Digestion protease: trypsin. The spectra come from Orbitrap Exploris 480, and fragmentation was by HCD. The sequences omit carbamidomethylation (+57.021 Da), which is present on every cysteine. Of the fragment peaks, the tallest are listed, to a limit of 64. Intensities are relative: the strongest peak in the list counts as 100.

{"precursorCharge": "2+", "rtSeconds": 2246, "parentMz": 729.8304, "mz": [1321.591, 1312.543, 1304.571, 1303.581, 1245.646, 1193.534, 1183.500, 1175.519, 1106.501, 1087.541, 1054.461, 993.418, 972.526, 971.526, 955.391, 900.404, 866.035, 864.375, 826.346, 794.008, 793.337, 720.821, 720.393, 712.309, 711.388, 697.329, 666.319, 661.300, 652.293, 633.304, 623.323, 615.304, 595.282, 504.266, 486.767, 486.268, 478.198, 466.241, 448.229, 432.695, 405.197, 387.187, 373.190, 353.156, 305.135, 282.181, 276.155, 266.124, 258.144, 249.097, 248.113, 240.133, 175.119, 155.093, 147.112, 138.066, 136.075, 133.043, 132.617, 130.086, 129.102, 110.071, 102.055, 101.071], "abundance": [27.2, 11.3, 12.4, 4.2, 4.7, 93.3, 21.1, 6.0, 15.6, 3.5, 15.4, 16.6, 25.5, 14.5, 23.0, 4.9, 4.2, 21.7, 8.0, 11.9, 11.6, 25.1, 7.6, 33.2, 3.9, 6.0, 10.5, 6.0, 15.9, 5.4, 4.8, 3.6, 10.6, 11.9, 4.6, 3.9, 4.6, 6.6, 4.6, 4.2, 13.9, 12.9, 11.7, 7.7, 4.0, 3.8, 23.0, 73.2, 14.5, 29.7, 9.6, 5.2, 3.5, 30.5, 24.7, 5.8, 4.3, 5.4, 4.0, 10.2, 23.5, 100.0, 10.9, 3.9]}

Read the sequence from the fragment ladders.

Precursor m/z = 729.8304, charge = 2+, neutral mass = 1457.646 Da.

From the C-terminus, the y series, with water plus one proton (19.018) as its origin:
y1 147.112: +128.094 = K
y2 276.155: +129.043 = E
y3 405.197: +129.042 = E
y4 504.266: +99.069 = V
y5 633.304: +129.038 = E
y6 793.337: +160.033 = C(+57.02)
y7 864.375: +71.038 = A
y8 993.418: +129.043 = E
y9 1106.501: +113.083 = L/I
y10 1193.534: +87.033 = S
y11 1321.591: +128.057 = Q
Remainder from the last y ion to MH+: 137.06 = H

b series from the N-terminal end, starting value H+ (1.007):
b2 266.124: +265.117 = a mass that would fit H + Q
b3 353.156: +87.032 = S
b4 466.241: +113.085 = L/I
b5 595.282: +129.041 = E
b6 666.319: +71.037 = A
b7 826.346: +160.027 = C(+57.02)
b8 955.391: +129.045 = E
b9 1054.461: +99.070 = V
b10 1183.500: +129.039 = E
b11 1312.543: +129.043 = E
Delta (MH+ - H2O - last b): 128.10 = K

The assignment is HQSLEACEVEEK, and calculation gives its mass as 1457.646 Da. The mass differences alone cannot distinguish L from I.

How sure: 0.99
Annotated peaks:
mz,ion
147.112,y1
276.155,y2
405.197,y3
504.266,y4
633.304,y5
793.337,y6
864.375,y7
432.695,y7 2+
993.418,y8
1106.501,y9
1193.534,y10
1321.591,y11
661.300,y11 2+
266.124,b2
353.156,b3
466.241,b4
595.282,b5
666.319,b6
826.346,b7
955.391,b8
478.198,b8 2+
1054.461,b9
1183.500,b10
1312.543,b11
129.102,y1-H2O
130.086,y1-NH3
258.144,y2-H2O
387.187,y3-H2O
1175.519,y10-H2O
1303.581,y11-H2O
1304.571,y11-NH3
652.293,y11-H2O 2+
248.113,b2-H2O
249.097,b2-NH3
448.229,b4-H2O
720.821,prec-H2O 2+
101.071,imm Q
102.055,imm E
110.071,imm H
133.043,imm C(cam)